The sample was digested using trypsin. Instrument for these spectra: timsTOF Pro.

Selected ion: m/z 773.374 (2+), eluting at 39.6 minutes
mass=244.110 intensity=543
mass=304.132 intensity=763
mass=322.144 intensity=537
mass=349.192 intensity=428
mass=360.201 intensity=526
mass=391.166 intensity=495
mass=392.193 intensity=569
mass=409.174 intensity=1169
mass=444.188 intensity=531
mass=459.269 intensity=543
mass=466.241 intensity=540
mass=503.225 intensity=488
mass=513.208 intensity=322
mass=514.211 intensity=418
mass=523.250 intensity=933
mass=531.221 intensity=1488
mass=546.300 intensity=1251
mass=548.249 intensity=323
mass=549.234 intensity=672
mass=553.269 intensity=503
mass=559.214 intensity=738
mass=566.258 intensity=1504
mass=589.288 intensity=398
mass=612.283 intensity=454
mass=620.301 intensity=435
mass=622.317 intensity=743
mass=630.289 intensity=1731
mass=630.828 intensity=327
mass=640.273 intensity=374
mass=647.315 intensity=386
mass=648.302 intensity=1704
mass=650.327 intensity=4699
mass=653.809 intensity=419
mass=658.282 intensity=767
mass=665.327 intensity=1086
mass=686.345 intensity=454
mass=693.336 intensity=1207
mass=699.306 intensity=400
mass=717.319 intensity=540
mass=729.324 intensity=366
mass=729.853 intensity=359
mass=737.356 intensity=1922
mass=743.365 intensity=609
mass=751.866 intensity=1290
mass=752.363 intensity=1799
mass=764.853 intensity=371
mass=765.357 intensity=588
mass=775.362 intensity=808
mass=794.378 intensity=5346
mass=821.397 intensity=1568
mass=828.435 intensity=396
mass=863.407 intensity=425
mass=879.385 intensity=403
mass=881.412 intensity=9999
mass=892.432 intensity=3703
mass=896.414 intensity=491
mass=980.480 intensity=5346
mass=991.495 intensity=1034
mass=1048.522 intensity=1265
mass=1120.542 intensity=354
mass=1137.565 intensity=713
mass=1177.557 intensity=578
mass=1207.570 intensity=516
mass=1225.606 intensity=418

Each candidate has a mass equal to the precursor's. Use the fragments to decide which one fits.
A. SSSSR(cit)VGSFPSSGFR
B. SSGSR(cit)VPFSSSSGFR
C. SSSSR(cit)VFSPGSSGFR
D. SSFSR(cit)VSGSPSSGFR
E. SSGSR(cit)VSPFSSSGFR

D
In terms of matched b and y ions, the counts are 6 for A, 4 for B, 6 for C, 16 for D and 4 for E.

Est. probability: 0.90
Annotation:
m/z 466.241: y4
m/z 553.269: y5
m/z 650.327: y6
m/z 737.356: y7
m/z 794.378: y8
m/z 881.412: y9
m/z 980.480: y10
m/z 1137.565: y11
m/z 686.345: y13²⁺
m/z 729.853: y14²⁺
m/z 322.144: b3
m/z 409.174: b4
m/z 566.258: b5
m/z 665.327: b6
m/z 752.363: b7
m/z 896.414: b9
m/z 863.407: y9-H2O
m/z 1120.542: y11-NH3
m/z 1207.570: y12-NH3
m/z 304.132: b3-H2O
m/z 391.166: b4-H2O
m/z 548.249: b5-H2O
m/z 549.234: b5-NH3
m/z 647.315: b6-H2O
m/z 648.302: b6-NH3
m/z 879.385: b9-NH3
m/z 764.853: p-NH3²⁺
m/z 392.193: internal-FSR(cit)
m/z 765.357: p-NH3²⁺ iso1